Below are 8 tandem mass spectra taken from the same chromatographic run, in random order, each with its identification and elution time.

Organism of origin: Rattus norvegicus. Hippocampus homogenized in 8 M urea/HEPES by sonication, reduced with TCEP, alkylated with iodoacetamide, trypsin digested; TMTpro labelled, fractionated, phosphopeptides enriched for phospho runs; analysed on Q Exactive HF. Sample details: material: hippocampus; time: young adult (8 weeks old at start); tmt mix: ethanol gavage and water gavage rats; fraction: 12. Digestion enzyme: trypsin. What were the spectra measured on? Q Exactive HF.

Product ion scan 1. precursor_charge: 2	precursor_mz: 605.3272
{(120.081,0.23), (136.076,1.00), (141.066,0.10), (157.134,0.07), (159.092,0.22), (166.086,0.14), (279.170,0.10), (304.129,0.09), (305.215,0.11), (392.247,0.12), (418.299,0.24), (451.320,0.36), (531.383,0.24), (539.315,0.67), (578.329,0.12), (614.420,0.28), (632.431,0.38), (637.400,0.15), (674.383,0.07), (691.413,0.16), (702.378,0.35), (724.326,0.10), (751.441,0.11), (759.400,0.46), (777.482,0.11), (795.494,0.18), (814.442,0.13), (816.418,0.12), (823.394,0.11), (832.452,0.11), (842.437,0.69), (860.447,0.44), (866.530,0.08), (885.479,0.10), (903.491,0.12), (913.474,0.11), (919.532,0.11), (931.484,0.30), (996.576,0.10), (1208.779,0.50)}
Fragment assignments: 166.086 -> y1+ +F | 279.170 -> y2+ +L | 392.247 -> b1+ +(tmtpro)-S | 539.315 -> b2+ +F | 702.378 -> b3+ +Y | 759.400 -> b4+ +G | 860.447 -> b5+ +T | 931.484 -> b6+ +A | 842.437 -> b5-H2O+ | 913.474 -> b6-H2O+ | 674.383 -> a3+ | 832.452 -> a5+ | 903.491 -> a6+ | 120.081 -> imm. F | 136.076 -> imm. Y | 305.215 -> cleaved tag
Candidate: (tmtpro)-SFYGTALF (99%)
RT (min): 98.6

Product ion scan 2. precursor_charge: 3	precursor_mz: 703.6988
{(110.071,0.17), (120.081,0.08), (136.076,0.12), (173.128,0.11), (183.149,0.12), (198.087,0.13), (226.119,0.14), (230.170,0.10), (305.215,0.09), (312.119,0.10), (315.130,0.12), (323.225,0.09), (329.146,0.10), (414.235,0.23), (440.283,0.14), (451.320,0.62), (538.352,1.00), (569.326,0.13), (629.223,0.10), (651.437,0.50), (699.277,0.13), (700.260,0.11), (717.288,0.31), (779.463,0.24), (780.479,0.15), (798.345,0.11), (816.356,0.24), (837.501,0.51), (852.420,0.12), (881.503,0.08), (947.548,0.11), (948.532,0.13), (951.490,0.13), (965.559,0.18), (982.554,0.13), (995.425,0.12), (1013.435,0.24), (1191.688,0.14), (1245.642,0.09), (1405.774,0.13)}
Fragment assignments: 451.320 -> y1+ +K(tmtpro) | 538.352 -> y2+ +S | 651.437 -> y3+ +L | 780.479 -> y4+ +E | 837.501 -> y5+ +G | 965.559 -> y6+ +Q | 329.146 -> b3+ +QAE | 717.288 -> b7+ | 816.356 -> b8+ +V | 947.548 -> y6-H2O+ | 948.532 -> y6-NH3+ | 312.119 -> b3-NH3+ | 629.223 -> b6-NH3+ | 699.277 -> b7-H2O+ | 700.260 -> b7-NH3+ | 798.345 -> b8-H2O+ | 1013.435 -> b10-H2O+ | 315.130 -> int(QGE) | 305.215 -> cleaved tag
Candidate: QAEMEGAVQSIQGELSK(tmtpro) (99%)
RT (min): 72.0

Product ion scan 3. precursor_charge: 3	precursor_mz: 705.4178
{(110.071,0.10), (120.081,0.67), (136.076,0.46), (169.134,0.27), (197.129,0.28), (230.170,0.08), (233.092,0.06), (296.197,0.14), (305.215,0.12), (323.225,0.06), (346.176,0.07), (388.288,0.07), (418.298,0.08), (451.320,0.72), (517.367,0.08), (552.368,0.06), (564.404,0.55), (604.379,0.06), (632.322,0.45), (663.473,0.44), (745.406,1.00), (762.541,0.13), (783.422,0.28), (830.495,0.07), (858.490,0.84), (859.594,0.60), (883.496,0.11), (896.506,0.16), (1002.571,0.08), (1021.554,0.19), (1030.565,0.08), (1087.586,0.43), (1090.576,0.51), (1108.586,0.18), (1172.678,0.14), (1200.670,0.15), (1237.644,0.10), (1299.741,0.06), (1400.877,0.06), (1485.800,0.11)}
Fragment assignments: 451.320 -> y1+ +K(tmtpro) | 564.404 -> y2+ +I | 663.473 -> y3+ +V | 762.541 -> y4+ +V | 859.594 -> y5+ +P | 632.322 -> b3+ +(tmtpro)-PDD | 745.406 -> b4+ +L | 858.490 -> b5+ +L | 1021.554 -> b6+ +Y | 1108.586 -> b7+ +S | 1090.576 -> b7-H2O+ | 1237.644 -> b8-H2O+ | 830.495 -> a5+ | 169.134 -> int(PV-CO) | 197.129 -> int(PV) | 296.197 -> int(PVV) | 120.081 -> imm. F | 136.076 -> imm. Y | 305.215 -> cleaved tag
Candidate: (tmtpro)-PDDLLYSFPVVIK(tmtpro) (99%)
RT (min): 101.4

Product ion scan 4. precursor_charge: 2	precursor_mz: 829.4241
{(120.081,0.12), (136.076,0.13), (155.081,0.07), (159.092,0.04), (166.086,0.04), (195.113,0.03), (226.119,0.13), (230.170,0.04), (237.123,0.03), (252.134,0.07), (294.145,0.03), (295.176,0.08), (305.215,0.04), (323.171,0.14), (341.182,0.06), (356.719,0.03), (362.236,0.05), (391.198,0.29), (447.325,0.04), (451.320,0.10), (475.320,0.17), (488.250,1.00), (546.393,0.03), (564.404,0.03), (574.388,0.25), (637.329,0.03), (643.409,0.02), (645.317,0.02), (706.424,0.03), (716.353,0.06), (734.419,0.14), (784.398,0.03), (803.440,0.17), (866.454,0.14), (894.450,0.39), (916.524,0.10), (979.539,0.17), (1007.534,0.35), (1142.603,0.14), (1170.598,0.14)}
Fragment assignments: 166.086 -> y1+ +F | 237.123 -> y2+ +A | 294.145 -> y3+ +G | 391.198 -> y4+ +P | 488.250 -> y5+ +P | 362.236 -> b1+ +(tmtpro)-G | 475.320 -> b2+ +L | 574.388 -> b3+ +V | 734.419 -> b4+ +C(cam) | 894.450 -> b5+ +C(cam) | 1007.534 -> b6+ +L | 1170.598 -> b7+ +Y | 447.325 -> a2+ | 546.393 -> a3+ | 706.424 -> a4+ | 866.454 -> a5+ | 979.539 -> a6+ | 1142.603 -> a7+ | 155.081 -> int(PG) | 195.113 -> int(PP) | 226.119 -> int(PGA) | 252.134 -> int(PPG) | 323.171 -> int(PPGA) | 120.081 -> imm. F | 136.076 -> imm. Y | 305.215 -> cleaved tag
Candidate: (tmtpro)-GLVC(cam)C(cam)LYPPGAF (99%)
RT (min): 99.6

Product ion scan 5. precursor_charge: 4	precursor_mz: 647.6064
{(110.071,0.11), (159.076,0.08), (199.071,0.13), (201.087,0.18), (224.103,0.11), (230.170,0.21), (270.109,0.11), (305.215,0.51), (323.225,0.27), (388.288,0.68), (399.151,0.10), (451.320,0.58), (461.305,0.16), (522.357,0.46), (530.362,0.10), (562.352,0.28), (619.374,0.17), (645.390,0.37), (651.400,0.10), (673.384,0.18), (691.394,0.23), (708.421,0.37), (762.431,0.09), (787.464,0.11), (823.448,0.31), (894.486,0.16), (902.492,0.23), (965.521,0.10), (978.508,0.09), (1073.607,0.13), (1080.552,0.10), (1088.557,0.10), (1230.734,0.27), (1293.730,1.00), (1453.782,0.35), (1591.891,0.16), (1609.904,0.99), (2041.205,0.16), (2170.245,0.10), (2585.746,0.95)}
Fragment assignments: 451.320 -> y1+ +K(tmtpro) | 522.357 -> y2+ +A | 651.400 -> y3+ +E | 708.421 -> y4+ +G | 823.448 -> y5+ +D | 894.486 -> y6+ +A | 965.521 -> y7+ +A | 1080.552 -> y8+ +D | 1609.904 -> y10+ +PK(tmtpro) | 978.508 -> b6+ | 691.394 -> y4-NH3+ | 1591.891 -> y10-H2O+ | 199.071 -> b2-H2O+ | 270.109 -> b3-H2O+ | 399.151 -> b4-H2O+ | 619.374 -> int(K(tmtpro)DA) | 645.390 -> int(PK(tmtpro)D) | 762.431 -> int(AEEK(tmtpro)) | 787.464 -> int(PK(tmtpro)DAA) | 902.492 -> int(PK(tmtpro)DAAD) | 305.215 -> cleaved tag
Candidate: ESAEEK(tmtpro)PK(tmtpro)DAADGEAK(tmtpro) (99%)
RT (min): 34.1

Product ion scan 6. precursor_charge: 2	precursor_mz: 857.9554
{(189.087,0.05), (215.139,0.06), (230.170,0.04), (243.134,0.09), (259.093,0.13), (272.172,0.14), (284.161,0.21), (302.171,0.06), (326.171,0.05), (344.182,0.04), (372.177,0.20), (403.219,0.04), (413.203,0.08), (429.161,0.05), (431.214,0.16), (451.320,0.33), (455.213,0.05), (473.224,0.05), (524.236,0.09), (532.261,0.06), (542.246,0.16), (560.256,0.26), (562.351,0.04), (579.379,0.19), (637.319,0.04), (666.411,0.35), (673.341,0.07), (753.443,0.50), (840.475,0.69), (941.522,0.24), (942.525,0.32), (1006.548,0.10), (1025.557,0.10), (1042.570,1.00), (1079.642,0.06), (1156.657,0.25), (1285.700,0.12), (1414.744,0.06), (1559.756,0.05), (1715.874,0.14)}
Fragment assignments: 451.320 -> y1+ +K(tmtpro) | 579.379 -> y2+ +Q | 666.411 -> y3+ +S | 753.443 -> y4+ +S | 840.475 -> y5+ +S | 941.522 -> y6+ +T | 1042.570 -> y7+ +T | 189.087 -> b2+ +ST | 302.171 -> b3+ +I | 431.214 -> b4+ +E | 560.256 -> b5+ +E | 673.341 -> b6+ +I | 562.351 -> y2-NH3+ | 284.161 -> b3-H2O+ | 413.203 -> b4-H2O+ | 542.246 -> b5-H2O+ | 403.219 -> a4+ | 532.261 -> a5+ | 215.139 -> int(TI) | 243.134 -> int(IE) | 259.093 -> int(EE) | 326.171 -> int(TIE-H2O) | 344.182 -> int(TIE) | 372.177 -> int(IEE) | 473.224 -> int(TIEE)
Candidate: STIEEITTSSSQK(tmtpro) (99%)
RT (min): 47.1

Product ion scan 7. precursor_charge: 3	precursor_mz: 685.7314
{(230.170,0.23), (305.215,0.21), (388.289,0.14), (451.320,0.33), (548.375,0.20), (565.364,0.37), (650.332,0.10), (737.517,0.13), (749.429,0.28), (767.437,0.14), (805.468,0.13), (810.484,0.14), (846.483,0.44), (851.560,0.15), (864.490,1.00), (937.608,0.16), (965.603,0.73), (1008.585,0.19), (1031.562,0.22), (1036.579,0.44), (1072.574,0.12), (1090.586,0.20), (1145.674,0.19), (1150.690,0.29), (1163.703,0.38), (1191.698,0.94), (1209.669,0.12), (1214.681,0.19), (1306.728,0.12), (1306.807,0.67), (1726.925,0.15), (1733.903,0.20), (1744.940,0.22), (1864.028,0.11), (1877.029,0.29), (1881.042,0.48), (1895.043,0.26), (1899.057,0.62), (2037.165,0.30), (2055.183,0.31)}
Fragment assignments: 451.320 -> y1+ +K(tmtpro) | 565.364 -> y2+ +N | 767.437 -> y3+ +W(ox) | 864.490 -> y4+ +P | 1090.586 -> y6+ +PE | 737.517 -> b1+ +(tmtpro)-K(tmtpro) | 851.560 -> b2+ +N | 965.603 -> b3+ +N | 1191.698 -> b5+ +PE | 749.429 -> y3-H2O+ | 846.483 -> y4-H2O+ | 1072.574 -> y6-H2O+ | 937.608 -> a3+ | 1163.703 -> a5+ | 2055.183 -> prec+ | 305.215 -> cleaved tag
Candidate: (tmtpro)-K(tmtpro)NNPEPW(ox)NK(tmtpro) (90%)
RT (min): 47.1

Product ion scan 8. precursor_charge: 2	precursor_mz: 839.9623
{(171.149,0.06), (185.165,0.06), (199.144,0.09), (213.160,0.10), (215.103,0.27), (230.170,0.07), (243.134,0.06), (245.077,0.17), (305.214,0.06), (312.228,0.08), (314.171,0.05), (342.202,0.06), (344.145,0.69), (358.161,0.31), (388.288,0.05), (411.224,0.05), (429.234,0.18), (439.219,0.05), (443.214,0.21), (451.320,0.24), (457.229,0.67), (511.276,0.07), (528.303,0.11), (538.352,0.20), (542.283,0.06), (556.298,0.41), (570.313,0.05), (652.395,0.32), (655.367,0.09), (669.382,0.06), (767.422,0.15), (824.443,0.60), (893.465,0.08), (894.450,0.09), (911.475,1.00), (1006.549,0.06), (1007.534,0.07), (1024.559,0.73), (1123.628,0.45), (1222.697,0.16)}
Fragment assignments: 451.320 -> y1+ +K(tmtpro) | 538.352 -> y2+ +S | 652.395 -> y3+ +N | 767.422 -> y4+ +D | 824.443 -> y5+ +G | 911.475 -> y6+ +S | 1024.559 -> y7+ +L | 1123.628 -> y8+ +V | 1222.697 -> y9+ +V | 215.103 -> b2+ +VD | 344.145 -> b3+ +E | 457.229 -> b4+ +I | 556.298 -> b5+ +V | 655.367 -> b6+ +V | 893.465 -> y6-H2O+ | 894.450 -> y6-NH3+ | 1006.549 -> y7-H2O+ | 1007.534 -> y7-NH3+ | 439.219 -> b4-H2O+ | 429.234 -> a4+ | 528.303 -> a5+ | 171.149 -> int(VV-CO) | 185.165 -> int(IV-CO) | 199.144 -> int(VV) | 213.160 -> int(IV) | 243.134 -> int(EI) | 245.077 -> int(DE) | 312.228 -> int(IVV) | 342.202 -> int(EIV) | 358.161 -> int(DEI) | 305.214 -> cleaved tag
Candidate: VDEIVVLSGDNSK(tmtpro) (99%)
RT (min): 65.4